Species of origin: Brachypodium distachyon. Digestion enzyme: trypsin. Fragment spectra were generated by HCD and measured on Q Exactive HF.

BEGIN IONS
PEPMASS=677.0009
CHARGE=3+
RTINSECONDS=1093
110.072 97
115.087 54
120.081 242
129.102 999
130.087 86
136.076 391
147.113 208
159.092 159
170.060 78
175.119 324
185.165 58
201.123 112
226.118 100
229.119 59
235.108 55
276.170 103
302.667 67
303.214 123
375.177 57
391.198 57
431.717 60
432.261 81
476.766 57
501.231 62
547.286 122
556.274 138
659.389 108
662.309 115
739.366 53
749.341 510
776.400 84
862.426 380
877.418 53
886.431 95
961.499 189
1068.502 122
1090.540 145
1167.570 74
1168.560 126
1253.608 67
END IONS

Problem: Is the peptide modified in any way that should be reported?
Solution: None.

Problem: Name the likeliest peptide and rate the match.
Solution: FKDISNAYEVLSDDEKR
Reliability: confident, 98%
Next best: none

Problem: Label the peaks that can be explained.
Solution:
Imm-F: 120.081
Imm-Y: 136.076
y(1): 175.119
internal-IS: 201.123
internal-DI: 229.119
internal-AY: 235.108
b(2): 276.170
y(2): 303.214
y(6)++: 375.177
b(3): 391.198
y(7)++: 431.717
y(3): 432.261
y(4): 547.286
y(5): 662.309
y(6): 749.341
b(7): 776.400
y(7): 862.426
y(15)++: 877.418
y(8): 961.499
b(9): 1068.502
y(9): 1090.540
b(10): 1167.570
y(10): 1253.608

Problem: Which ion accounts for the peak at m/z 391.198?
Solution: The annotation at m/z 391.198 is b(3), which stands for the first 3 residues (FKD), charge 1+.